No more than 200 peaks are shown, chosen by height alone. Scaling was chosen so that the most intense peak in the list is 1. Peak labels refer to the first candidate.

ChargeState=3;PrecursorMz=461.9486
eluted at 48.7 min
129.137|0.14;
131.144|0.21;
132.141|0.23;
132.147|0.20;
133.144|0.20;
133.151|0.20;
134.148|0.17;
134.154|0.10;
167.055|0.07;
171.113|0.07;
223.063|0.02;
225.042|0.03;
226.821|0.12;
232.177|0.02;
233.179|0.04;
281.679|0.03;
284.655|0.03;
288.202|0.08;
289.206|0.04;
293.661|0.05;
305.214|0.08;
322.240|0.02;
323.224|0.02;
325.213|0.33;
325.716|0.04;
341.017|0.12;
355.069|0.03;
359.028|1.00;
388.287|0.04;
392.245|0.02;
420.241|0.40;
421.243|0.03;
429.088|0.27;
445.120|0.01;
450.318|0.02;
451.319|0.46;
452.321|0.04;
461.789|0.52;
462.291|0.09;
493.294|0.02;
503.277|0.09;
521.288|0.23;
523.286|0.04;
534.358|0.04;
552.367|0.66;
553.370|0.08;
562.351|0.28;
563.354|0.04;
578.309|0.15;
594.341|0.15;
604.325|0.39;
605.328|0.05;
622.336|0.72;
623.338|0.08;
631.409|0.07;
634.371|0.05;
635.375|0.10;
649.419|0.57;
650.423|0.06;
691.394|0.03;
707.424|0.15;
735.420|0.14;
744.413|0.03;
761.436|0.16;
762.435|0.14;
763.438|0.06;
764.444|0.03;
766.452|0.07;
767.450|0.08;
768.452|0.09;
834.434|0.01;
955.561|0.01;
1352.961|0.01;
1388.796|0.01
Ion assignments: 129.137 -> reporter ion, 131.144 -> reporter ion, 132.141 -> reporter ion, 132.147 -> reporter ion, 133.144 -> reporter ion, 133.151 -> reporter ion, 134.148 -> reporter ion, 134.154 -> reporter ion, 305.214 -> intact tag, 325.213 -> y3^2+, 325.716 -> y3^2+ iso1, 392.245 -> b1, 451.319 -> y1, 452.321 -> y1 iso1, 493.294 -> a2, 503.277 -> b2-H2O, 521.288 -> b2, 534.358 -> y2-H2O, 552.367 -> y2, 553.370 -> y2 iso1, 594.341 -> a3, 604.325 -> b3-H2O, 605.328 -> b3-H2O iso1, 622.336 -> b3, 623.338 -> b3 iso1, 631.409 -> y3-H2O, 649.419 -> y3, 650.423 -> y3 iso1, 707.424 -> a4, 735.420 -> b4
Rank 1: [+304.2071]-SETLPTK[+304.2071] (secure)
Mods: a TMTpro tag on the N-terminus and a TMTpro tag on K7
Molecular formula: C49[13C]14H108N10[15N]4O19
Monoisotopic mass: 1382.8266 Da
Precursor mass error: -1.9 ppm
Matched intensity: 56%
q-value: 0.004
Protein: Tetratricopeptide repeat protein (AZI86_03880, A0A150WP58)
Location: 143-149
Species: Bdellovibrio bacteriovorus
Measured neutral mass: 1382.824 Da
Order taken from the database: none

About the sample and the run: The specimen is from Bdellovibrio bacteriovorus HD100. Sample conditions: strain: HD100 and K-12 MG1655; material: cell pellet; genotype: wild type; medium: Ca/HEPES buffer. Protease for the digest: trypsin. Spectra from Orbitrap Fusion Lumos.